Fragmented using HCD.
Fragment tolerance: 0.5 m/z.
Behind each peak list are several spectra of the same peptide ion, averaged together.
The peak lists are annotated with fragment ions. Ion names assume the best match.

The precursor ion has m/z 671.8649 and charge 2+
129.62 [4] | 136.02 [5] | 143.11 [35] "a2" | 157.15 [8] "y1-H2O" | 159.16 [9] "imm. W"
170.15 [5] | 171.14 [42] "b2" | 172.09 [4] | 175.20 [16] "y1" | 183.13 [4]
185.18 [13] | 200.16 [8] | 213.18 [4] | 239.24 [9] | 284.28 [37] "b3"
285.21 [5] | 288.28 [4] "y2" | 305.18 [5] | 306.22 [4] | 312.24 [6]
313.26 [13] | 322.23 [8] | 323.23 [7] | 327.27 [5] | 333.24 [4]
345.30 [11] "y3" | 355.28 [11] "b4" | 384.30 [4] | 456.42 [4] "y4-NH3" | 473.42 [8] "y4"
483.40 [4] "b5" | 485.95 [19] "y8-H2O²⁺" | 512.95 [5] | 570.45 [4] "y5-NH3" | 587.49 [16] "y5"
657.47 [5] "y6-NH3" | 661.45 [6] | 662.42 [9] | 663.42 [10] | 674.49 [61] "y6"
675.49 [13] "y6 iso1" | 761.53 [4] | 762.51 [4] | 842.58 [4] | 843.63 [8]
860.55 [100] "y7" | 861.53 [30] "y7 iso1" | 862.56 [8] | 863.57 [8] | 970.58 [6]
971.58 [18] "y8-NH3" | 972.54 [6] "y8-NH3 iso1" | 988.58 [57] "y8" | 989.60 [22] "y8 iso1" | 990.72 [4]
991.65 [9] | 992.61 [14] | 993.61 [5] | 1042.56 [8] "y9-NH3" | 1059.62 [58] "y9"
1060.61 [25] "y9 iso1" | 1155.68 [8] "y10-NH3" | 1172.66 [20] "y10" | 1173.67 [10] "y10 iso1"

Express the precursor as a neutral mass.
The m/z less the proton mass (1.00728), all multiplied by 2, is 1341.715 Da.

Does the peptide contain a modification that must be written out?
No, none.

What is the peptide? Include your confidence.
1. AVLAQWSNQGIR: 99%